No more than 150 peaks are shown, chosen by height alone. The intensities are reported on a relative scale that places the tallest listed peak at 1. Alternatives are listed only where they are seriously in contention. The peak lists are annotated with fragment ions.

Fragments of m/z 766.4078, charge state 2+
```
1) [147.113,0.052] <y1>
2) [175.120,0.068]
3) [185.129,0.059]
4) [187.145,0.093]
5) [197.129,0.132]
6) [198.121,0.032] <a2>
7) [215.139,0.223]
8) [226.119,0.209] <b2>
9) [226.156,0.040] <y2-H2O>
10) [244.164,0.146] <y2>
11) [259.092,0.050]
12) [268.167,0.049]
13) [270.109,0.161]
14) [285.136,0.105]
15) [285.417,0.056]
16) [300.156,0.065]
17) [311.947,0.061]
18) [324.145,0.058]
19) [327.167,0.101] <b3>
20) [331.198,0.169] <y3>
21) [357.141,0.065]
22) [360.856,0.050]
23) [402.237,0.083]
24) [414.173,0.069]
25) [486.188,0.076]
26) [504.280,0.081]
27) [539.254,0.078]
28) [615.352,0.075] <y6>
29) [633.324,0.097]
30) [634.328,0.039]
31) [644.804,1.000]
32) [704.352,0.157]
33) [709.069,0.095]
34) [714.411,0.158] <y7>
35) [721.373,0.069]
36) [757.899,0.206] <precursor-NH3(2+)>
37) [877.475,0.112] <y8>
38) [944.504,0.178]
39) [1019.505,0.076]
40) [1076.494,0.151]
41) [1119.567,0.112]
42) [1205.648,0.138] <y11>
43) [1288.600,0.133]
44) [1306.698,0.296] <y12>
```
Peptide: PQTTNLYVGNLSPK
Confidence in the match: 99%
Modifications: none; Theoretical neutral mass: 1530.8042 Da; Precursor error: -2.1 ppm; Explained intensity: 31%; Backbone bonds with an ion: 8 of 13; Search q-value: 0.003; Observed mass: 1530.801 Da; Specificity: one end was not made by the enzyme; Stretches of unproven order: P1-Q2, T4-L6, G9-L11

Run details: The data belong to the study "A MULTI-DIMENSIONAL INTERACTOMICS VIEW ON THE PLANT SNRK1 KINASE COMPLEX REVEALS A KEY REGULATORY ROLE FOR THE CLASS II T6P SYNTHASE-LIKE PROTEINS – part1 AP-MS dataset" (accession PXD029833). In terms of species, the sample is from Arabidopsis thaliana. Peptides were produced with trypsin as the protease.